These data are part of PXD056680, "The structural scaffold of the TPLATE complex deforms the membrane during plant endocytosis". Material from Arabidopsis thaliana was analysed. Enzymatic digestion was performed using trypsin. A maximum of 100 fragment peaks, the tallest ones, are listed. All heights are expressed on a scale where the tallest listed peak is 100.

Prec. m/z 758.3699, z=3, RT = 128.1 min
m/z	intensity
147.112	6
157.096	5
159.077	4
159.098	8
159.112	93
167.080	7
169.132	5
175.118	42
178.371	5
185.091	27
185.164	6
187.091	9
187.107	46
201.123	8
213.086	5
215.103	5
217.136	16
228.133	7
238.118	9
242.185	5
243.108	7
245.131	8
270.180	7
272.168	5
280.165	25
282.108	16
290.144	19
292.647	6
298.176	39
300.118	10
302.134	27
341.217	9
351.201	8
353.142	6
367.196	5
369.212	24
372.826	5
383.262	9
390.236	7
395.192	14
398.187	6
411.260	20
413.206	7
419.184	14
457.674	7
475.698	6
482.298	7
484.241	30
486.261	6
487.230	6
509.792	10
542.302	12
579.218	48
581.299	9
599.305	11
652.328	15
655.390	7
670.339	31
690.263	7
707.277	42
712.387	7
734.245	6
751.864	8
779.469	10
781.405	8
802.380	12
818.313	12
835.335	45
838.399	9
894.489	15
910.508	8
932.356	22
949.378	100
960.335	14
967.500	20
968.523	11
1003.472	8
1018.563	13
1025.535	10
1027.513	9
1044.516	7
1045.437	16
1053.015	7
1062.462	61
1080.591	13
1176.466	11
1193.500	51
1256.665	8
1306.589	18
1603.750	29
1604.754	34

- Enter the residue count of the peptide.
  20 residues.

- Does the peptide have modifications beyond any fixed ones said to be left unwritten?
  Yes. Mods: carbamidomethylation on C17.

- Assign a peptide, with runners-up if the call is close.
  1. SVDPSLAPSLLMLNQQC(cam)EDR: confident, 99%

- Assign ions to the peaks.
  * 175.118 = y(1)
* 290.144 = y(2)
* 419.184 = y(3)
* 579.218 = y(4)
* 707.277 = y(5)
* 835.335 = y(6)
* 949.378 = y(7)
* 1062.462 = y(8)
* 1193.500 = y(9)
* 1306.589 = y(10)
* 1603.750 = y(13)
* 802.380 = y(13)(2+)
* 187.107 = b(2)
* 302.134 = b(3)
* 599.305 = b(6)
* 670.339 = b(7)
* 967.500 = b(10)
* 1080.591 = b(11)
* 818.313 = y(6)-NH3
* 932.356 = y(7)-NH3
* 1045.437 = y(8)-NH3
* 1176.466 = y(9)-NH3
* 652.328 = b(7)-H2O
* 159.112 = a(2)
* 157.096 = internal PS-CO
* 167.080 = internal PS-H2O
* 185.091 = internal PS
* 201.123 = internal SL
* 213.086 = internal DP
* 215.103 = internal VD
* 217.136 = internal LM-CO
* 228.133 = internal LN
* 243.108 = internal NQ
* 245.131 = internal LM
* 280.165 = internal PSL-H2O
* 282.108 = internal DPS-H2O
* 298.176 = internal PSL
* 300.118 = internal DPS
* 369.212 = internal PSLA
* 411.260 = internal PSLL
* 487.230 = internal MLNQ
* 542.302 = internal PSLLM
* 1604.754 = y(13) 13C

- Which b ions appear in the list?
  b2, b3, b6, b7, b10 and b11.

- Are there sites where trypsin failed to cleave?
  No missed sites.

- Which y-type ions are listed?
  y1, y2, y3, y4, y5, y6, y7, y8, y9, y10 and y13.

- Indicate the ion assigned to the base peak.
  The peak at m/z 949.378 is y(7): the last 7 residues (NQQCEDR), charge 1+.